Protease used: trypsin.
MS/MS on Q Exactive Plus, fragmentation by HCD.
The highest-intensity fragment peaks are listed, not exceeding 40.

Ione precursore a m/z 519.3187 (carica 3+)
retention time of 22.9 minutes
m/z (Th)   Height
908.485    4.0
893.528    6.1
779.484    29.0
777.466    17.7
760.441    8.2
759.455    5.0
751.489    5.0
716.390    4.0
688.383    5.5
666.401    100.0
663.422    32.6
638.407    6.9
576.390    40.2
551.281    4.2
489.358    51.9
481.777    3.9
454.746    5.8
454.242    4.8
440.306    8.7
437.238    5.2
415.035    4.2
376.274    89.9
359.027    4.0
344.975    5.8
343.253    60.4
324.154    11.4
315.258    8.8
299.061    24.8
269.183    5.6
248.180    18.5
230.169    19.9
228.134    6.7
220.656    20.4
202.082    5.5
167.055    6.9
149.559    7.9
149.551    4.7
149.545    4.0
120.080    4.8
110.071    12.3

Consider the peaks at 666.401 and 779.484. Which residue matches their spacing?
Between the peaks lies a gap of 113.083, matching leucine or isoleucine (L/I), for which the residue mass is 113.084.

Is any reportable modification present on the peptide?
Modified: yes (a TMT 6/10/11-plex tag on the N-terminus and a TMT 6/10/11-plex tag on K10).

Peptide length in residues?
10 residues long.

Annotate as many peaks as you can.
202.082 = internal-NS | 228.134 = internal-LN | 230.169 = tag ion | 315.258 = a_1 | 324.154 = internal-PPE | 343.253 = b_1 | 376.274 = y_1 | 437.238 = internal-PPEL | 440.306 = b_2 | 489.358 = y_2 | 551.281 = internal-PPELN | 576.390 = y_3 | 638.407 = a_4 | 663.422 = y_4 | 666.401 = b_4 | 751.489 = a_5 | 759.455 = y_5-H2O | 760.441 = y_5-NH3 | 777.466 = y_5 | 779.484 = b_5 | 893.528 = b_6

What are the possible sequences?
[TMT6plex]-IPPELNSSIK[TMT6plex]
ID confidence: firm